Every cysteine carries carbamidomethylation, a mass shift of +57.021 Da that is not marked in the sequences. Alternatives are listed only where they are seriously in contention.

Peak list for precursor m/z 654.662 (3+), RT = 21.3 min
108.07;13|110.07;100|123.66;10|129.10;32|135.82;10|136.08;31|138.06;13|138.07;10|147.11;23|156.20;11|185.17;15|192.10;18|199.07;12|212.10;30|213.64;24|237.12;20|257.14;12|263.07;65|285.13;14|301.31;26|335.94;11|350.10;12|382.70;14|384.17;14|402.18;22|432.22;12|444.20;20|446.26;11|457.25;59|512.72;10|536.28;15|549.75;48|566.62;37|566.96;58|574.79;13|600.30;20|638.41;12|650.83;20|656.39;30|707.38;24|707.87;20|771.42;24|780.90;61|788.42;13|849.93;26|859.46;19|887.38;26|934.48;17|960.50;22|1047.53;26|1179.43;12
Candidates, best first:
1) YTHFLTQHYDAKPQGR [high, 99%]
Intensity explained: 45% | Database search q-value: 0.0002 | Protein: Angiogenin (ANG, P03950) | Taxon: Homo sapiens | Residues whose order the peaks leave open: Y1-T2, A11-K12, P13-R16
Fragment matches:
mz,ion
457.25,y4
656.39,y6
771.42,y7
934.48,y8
536.28,y9^2
600.30,y10^2
650.83,y11^2
707.38,y12^2
780.90,y13^2
566.62,y14^3
402.18,b3
384.17,b3-H2O
237.12,a2
110.07,imm H
136.08,imm Y
566.96,y14^3 13C

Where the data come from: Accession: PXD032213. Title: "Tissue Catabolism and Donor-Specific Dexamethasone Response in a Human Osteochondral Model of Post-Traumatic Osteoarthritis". The sample was taken from Homo sapiens. Enzyme used for proteolysis: trypsin. The instrument in this experiment was Q Exactive HF-X; ions were fragmented by HCD.